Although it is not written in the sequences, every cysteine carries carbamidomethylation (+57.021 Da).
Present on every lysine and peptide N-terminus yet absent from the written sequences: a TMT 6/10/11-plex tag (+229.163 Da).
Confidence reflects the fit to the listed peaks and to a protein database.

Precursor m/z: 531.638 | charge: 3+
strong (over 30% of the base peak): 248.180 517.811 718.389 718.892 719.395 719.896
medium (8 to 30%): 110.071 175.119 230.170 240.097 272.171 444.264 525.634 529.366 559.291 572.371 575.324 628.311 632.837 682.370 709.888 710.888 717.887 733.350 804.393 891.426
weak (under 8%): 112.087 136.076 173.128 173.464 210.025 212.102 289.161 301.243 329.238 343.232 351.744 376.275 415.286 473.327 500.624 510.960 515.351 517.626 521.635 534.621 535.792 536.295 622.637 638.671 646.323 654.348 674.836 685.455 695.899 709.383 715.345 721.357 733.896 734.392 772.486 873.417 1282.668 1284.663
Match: VDDSSASIGKR
Chance of being right: 99%
PTMs: only the fixed ones
Elemental formula: C61[13C]8H119N17[15N]2O23
Theoretical neutral mass: 1591.8935 Da
Explained intensity: 35%
Backbone bonds with an ion: 8 of 10
Protein's organism: Chaetomium thermophilum
Precursor neutral mass: 1591.892 Da
Order not fixed by the main ion series: I8-K10
Peak identities: {"112.087": "imm(R-NH3)", "175.119": "y1", "230.170": "whole tag", "301.243": "a1", "329.238": "b1", "343.232": "y4-NH3^2", "351.744": "y4^2", "444.264": "b2", "515.351": "y2-NH3", "517.811": "y8^2", "525.634": "p-H2O^3", "559.291": "b3", "572.371": "y3-NH3", "575.324": "y9^2", "628.311": "b4-H2O", "632.837": "y10^2", "646.323": "b4", "685.455": "y4-NH3", "715.345": "b5-H2O", "733.350": "b5", "772.486": "y5-NH3", "804.393": "b6", "873.417": "b7-H2O", "891.426": "b7"}

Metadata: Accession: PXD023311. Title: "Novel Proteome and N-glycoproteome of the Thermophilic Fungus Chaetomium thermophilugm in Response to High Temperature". The sample material stems from Thermochaetoides thermophila. Conditions of this sample: strain: CGMCC 3.17990; material: mycelium; medium: CCM medium; time: 3 days growth; temperature: 30, 50 and 55 °C mixed in one TMT set; fraction: 1. The protease here was trypsin. Spectra were recorded on Q Exactive Plus using HCD fragmentation.